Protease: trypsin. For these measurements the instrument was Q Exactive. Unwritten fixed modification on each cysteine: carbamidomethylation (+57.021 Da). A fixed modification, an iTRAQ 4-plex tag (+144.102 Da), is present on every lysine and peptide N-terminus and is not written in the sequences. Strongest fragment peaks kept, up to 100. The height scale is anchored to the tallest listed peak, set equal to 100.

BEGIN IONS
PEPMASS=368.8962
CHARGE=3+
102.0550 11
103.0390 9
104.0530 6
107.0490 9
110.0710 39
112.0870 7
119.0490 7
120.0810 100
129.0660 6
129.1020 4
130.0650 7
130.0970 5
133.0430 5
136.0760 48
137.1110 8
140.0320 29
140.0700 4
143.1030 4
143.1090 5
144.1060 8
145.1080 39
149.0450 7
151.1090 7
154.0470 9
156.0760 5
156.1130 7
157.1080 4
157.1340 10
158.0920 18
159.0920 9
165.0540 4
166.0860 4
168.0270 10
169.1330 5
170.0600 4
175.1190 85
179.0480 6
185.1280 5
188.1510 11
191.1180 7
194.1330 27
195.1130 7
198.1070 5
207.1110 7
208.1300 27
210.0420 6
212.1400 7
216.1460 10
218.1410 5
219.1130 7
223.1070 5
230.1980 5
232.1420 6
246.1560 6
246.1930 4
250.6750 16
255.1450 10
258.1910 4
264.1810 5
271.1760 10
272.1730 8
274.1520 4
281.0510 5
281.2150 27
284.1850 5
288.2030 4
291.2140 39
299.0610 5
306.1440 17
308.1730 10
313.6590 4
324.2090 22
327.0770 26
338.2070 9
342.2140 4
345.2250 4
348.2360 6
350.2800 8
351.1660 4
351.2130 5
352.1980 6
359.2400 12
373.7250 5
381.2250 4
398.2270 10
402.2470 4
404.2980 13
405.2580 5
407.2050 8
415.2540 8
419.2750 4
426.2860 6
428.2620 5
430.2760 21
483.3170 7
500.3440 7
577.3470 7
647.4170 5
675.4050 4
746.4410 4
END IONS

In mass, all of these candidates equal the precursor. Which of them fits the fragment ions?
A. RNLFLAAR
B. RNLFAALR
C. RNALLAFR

B: RNLFAALR. The counts of b and y ions that match are 9 for A, 12 for B and 4 for C.

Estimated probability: 99%
Labelled peaks: 120.0810 is Imm-F; 175.1190 is y1; 145.1080 is cleaved tag; 208.1300 is b2++; 430.2760 is y4; 158.0920 is y1-NH3; 359.2400 is y3; 271.1760 is y2-NH3; 398.2270 is b2-NH3; 338.2070 is b4++; 415.2540 is b2; 500.3440 is a3; 577.3470 is y5; 112.0870 is Imm-R-NH3; 151.1090 is b1++; 373.7250 is b5++; 342.2140 is y3-NH3; 288.2030 is y2; 746.4410 is b5; 157.1080 is y1-H2O; 675.4050 is b4